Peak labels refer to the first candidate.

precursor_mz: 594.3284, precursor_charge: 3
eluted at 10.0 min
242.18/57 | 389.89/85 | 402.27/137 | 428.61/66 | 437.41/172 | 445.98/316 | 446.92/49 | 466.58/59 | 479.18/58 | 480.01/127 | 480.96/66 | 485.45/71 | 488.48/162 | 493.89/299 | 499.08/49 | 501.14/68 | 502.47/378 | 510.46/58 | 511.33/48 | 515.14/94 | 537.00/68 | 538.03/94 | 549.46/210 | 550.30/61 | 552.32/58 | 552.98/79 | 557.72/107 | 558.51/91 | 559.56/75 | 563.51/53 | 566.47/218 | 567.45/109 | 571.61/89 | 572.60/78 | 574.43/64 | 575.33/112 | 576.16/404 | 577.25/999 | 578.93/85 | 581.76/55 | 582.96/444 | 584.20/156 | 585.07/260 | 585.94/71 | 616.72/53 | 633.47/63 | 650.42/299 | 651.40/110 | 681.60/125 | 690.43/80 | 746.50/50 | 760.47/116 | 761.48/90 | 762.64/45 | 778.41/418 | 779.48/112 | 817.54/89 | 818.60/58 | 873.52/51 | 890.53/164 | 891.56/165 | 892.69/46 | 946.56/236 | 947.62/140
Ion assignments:
y4+ 402.27
y5+ +F 549.46
y6+ +T 650.42
y7+ +Q 778.41
y7++ 389.89
y8+ +L 891.56
y9++ +Q 510.46
b8+ 890.53
b8++ 445.98
b9++ +L 502.47
b10++ +Q 566.47
b12++ +TF 690.43
y6-NH3+ 633.47
y7-H2O+ 760.47
b12-H2O++ 681.60
y5+ isotope 550.30
y6+ isotope 651.40
y7+ isotope 779.48
y8+ isotope 892.69
Peptide: VLHLANNQLQTFPASK
Confidence: near certain
Mods: none | Elemental formula: C80H129N23O23 | Monoisotopic mass: 1779.9632 Da | Precursor mass error: +0.1 ppm | Cleavages seen: 6 of 15 | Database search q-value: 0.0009 | Protein's organism: Mus musculus

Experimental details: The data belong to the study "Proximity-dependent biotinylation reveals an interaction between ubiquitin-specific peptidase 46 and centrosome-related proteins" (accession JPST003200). Sample: Mus musculus. The sample: strain: Neuro2a; material: cells; treatment: biotin; extract: streptavidin pull-down, SDS-PAGE gel slice, in-gel trypsin digest; method: nanoLC C18, LTQ-Orbitrap Velos Pro, data-dependent CID. Proteolysis was carried out with trypsin. Fragment masses are of low resolution, good to about 0.5 m/z.